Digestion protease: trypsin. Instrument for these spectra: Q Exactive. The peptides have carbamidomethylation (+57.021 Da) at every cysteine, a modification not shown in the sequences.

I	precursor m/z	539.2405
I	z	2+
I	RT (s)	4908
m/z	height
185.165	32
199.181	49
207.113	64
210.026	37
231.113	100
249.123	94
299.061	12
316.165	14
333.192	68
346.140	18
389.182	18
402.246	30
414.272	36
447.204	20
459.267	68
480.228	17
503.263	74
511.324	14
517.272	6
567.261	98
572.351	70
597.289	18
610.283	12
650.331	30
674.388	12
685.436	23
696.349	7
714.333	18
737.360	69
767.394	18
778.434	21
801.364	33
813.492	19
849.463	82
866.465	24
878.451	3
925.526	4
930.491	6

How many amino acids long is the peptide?
Peptide length = 8 residues.

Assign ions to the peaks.
333.19 is y(2), 480.23 is y(3), 567.26 is y(4), 714.33 is y(5), 801.36 is y(6), 316.17 is y(2)-NH3, 503.26 is y(4)-CH4SO, 650.33 is y(5)-CH4SO, 737.36 is y(6)-CH4SO, 346.14 is b(3)-H2O, 249.12 is a(2)

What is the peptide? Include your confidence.
- EFSFSM[Oxidation]WK - 0.99

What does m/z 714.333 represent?
The peak at m/z 714.333 is the ion y(5), which here means the last 5 residues (FSMWK), charge 1+.

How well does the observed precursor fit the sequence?
The theoretical m/z is 539.2391, which gives an error of +2.5 ppm.

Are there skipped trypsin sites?
Missed cleavages: none.

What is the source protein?
Complement C5 isoform X1 (c5, A0A1S3PRG9), residues 1079 to 1086.